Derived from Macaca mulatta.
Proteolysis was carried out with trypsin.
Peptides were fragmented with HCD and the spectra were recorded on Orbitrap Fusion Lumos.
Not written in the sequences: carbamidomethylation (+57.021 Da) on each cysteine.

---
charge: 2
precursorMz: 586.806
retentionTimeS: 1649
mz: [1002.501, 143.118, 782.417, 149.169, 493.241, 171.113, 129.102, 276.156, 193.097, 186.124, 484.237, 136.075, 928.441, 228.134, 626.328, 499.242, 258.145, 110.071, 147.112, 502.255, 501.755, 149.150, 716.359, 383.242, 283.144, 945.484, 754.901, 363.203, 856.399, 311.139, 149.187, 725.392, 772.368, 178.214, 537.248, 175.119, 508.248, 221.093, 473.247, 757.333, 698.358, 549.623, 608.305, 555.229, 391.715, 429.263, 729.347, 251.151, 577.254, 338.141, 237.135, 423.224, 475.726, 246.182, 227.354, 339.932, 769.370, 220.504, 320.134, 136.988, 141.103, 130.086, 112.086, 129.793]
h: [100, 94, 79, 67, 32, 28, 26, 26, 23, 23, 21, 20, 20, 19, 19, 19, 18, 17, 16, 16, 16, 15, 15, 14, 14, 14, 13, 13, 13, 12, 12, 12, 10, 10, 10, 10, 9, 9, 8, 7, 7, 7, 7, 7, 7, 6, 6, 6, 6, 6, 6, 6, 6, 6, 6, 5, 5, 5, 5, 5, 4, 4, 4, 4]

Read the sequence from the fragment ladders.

Since the precursor at m/z 586.806 has charge 2+, its neutral mass is 1171.597 Da.

Beginning at water plus a proton (19.018), read the y ions from the C-terminus:
y1 147.112: +128.094 = K
y2 246.182: +99.070 = V
y3 383.242: +137.060 = H
y5 626.328: +243.086 = a mass that would fit D + Q, or E + N, or G + W
y6 725.392: +99.064 = V
y7 782.417: +57.025 = G
y8 945.484: +163.067 = Y
y9 1002.501: +57.017 = G
Interval from the last y ion to the full peptide (MH+): 170.10 = a mass that would fit A + V, or G + L/I

b series, reading in from the N-terminus, initial value a proton (1.007):
b2 171.113: +170.106 = a mass that would fit A + V, or G + L/I
b3 228.134: +57.021 = G

These steps get as far as (170.106 Da)GYGV(243.086 Da)HVK, leaving the gaps open.

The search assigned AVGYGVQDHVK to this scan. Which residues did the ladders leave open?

AV weighs 170.106, for the gap of 170.106.
QD weighs 243.086, for the gap of 243.086.
The whole peptide comes to 1171.599 Da, against 1171.597 measured.

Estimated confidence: 99%
Ion assignments: 110.071 is imm(H) | 129.102 is y1-H2O | 130.086 is y1-NH3 | 136.075 is imm(Y) | 143.118 is a2 | 147.112 is y1 | 171.113 is b2 | 193.097 is internal GY-CO | 221.093 is internal GY | 228.134 is b3 | 237.135 is internal HV | 246.182 is y2 | 363.203 is y6^2+ | 383.242 is y3 | 391.715 is y7^2+ | 473.247 is y8^2+ | 493.241 is y9-NH3^2+ | 501.755 is y9^2+ | 502.255 is y9^2+ iso1 | 626.328 is y5 | 725.392 is y6 | 772.368 is b8-H2O | 782.417 is y7 | 928.441 is y8-NH3 | 945.484 is y8 | 1002.501 is y9